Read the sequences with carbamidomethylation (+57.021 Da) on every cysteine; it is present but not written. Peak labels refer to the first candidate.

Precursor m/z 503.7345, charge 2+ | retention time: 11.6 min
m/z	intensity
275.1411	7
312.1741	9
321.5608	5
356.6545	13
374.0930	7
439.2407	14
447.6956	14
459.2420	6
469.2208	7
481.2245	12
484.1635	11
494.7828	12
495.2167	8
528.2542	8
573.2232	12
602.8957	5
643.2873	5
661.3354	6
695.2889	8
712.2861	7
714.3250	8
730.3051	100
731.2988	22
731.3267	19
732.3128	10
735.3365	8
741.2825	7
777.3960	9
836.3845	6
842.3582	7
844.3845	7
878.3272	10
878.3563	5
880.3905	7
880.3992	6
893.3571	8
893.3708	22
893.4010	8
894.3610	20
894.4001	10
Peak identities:
y2: 312.1741
y4: 528.2542
y5: 643.2873
y6: 730.3051
y7: 893.3708
b6: 695.2889
y6-H2O++: 356.6545
prec-NH3++: 495.2167
Candidate sequences:
1) IYSDSEHR | 98%
PTMs: none; Calculated mass: 1005.4516 Da; Protein match: AMP phosphorylase (NEF87_004614, A0ABY6I0V2); Observed mass: 1005.454 Da

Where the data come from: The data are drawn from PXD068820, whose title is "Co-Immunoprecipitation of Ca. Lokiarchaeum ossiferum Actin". The sample was taken from Candidatus Lokiarchaeum ossiferum. Recorded for this sample: material: formaldehyde-crosslinked cell lysate; treatment: IgG beads (control); extract: immunoprecipitation, on-bead digest. Protease used: trypsin. Acquisition was done on timsTOF HT.